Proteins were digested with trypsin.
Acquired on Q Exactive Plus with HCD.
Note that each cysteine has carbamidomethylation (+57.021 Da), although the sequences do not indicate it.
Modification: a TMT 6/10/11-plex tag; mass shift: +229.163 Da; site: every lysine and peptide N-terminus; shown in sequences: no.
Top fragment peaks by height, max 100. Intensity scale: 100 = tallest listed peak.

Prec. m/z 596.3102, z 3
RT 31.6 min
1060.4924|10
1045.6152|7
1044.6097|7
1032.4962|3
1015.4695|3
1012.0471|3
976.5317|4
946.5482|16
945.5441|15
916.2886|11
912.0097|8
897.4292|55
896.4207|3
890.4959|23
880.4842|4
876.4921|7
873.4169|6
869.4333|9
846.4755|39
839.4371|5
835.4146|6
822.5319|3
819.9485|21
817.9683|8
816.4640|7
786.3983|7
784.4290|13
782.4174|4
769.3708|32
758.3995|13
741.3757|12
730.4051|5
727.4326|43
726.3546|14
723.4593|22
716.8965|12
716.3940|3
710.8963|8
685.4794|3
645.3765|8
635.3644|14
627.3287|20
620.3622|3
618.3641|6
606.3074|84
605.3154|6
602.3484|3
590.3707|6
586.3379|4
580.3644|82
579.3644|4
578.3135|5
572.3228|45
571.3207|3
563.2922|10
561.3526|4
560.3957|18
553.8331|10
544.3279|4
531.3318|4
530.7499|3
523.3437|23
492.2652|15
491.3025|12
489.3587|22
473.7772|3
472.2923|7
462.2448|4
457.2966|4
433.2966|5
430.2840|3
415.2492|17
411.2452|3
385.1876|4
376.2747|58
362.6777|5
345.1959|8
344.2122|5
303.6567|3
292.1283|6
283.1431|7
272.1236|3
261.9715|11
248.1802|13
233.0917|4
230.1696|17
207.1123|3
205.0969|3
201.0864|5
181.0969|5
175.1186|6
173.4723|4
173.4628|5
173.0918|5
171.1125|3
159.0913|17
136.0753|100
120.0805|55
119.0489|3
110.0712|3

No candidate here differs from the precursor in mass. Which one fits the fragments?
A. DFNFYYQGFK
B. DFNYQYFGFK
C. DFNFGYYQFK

Choice B, DFNYQYFGFK. Series b and y, matched ions: 6 for A, 11 for B and 5 for C.

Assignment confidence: very high, 99%
Fragment matches:
| m/z | ion |
|---|---|
| 120.0805 | imm(F) |
| 136.0753 | imm(Y) |
| 205.0969 | internal FG |
| 230.1696 | intact tag |
| 292.1283 | internal YQ |
| 345.1959 | b1+ |
| 376.2747 | y1+ |
| 492.2652 | b2+ |
| 523.3437 | y2+ |
| 578.3135 | a3+ |
| 580.3644 | y3+ |
| 606.3074 | b3+ |
| 727.4326 | y4+ |
| 741.3757 | a4+ |
| 769.3708 | b4+ |
| 869.4333 | a5+ |
| 890.4959 | y5+ |
| 897.4292 | b5+ |
| 1032.4962 | a6+ |
| 1060.4924 | b6+ |